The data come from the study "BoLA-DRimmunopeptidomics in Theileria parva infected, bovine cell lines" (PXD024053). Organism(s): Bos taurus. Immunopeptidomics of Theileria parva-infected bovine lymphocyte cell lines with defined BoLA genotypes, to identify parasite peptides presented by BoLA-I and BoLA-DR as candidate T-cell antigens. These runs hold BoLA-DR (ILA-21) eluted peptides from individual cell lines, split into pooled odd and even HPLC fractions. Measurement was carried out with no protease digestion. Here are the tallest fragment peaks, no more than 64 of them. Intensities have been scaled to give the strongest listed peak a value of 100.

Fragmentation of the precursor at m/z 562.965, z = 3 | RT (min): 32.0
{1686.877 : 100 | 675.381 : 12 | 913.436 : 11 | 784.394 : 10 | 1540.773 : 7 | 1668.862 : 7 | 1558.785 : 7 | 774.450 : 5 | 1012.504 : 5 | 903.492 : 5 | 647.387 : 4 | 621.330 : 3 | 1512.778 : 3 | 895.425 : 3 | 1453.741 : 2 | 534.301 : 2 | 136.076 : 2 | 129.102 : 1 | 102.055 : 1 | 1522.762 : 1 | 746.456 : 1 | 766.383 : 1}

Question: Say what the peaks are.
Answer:
y5 534.301
y6 +S 621.330
y7 +Y 784.394
y8 +E 913.436
y9 +V 1012.504
b5 675.381
b6 +V 774.450
b7 +E 903.492
b12 1453.741
b13 +S 1540.773
y1-H2O 129.102
y7-H2O 766.383
y8-H2O 895.425
b13-H2O 1522.762
a5 647.387
a6 746.456
a13 1512.778
prec 1686.877
immonium E 102.055
immonium Y 136.076

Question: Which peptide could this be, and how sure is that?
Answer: IREYIVEYSRSGSK (firm, 99%)

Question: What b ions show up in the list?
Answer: b5, b6, b7, b12 and b13.